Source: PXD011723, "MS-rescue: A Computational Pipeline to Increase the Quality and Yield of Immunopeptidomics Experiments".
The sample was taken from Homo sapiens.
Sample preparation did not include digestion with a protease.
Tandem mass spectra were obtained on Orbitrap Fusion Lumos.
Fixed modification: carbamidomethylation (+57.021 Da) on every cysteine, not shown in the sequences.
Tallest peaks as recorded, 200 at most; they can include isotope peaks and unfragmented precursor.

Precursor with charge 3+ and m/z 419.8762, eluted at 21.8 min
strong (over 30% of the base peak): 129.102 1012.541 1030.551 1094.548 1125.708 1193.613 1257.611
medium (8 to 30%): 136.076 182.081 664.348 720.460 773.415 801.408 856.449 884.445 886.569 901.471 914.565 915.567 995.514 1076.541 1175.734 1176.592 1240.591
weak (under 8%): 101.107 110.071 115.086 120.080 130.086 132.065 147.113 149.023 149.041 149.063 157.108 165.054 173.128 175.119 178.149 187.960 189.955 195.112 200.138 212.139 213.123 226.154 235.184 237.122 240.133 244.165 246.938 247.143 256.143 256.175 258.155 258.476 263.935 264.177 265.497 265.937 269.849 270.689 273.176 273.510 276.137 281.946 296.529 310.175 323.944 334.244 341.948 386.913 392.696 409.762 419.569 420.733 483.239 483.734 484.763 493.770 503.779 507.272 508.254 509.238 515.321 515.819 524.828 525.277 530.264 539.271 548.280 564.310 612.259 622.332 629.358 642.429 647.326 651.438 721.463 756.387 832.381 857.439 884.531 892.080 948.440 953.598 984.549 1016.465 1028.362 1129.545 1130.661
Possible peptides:
#1 RTYSRHM(ox)KY: 90%
Calculated mass: 1256.6084 Da
Explained intensity: 37%
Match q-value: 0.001
Observed mass: 1256.607 Da
Residues the ladder does not order: R1-T2, Y3-S4
Marked peaks:
| m/z | ion |
|---|---|
| 182.08 | y1 |
| 310.18 | y2 |
| 258.16 | b2 |
| 508.25 | b4 |
| 664.35 | b5 |
| 801.41 | b6 |
| 948.44 | b7 |
| 1076.54 | b8 |
| 647.33 | b5-NH3 |
| 392.70 | b6-NH3^2 |
| 884.45 | b7-CH4SO |
| 1012.54 | b8-CH4SO |
| 530.26 | b8-NH3^2 |
| 773.42 | a6 |
| 1257.61 | precursor |
| 101.11 | imm K |
| 110.07 | imm H |
| 136.08 | imm Y |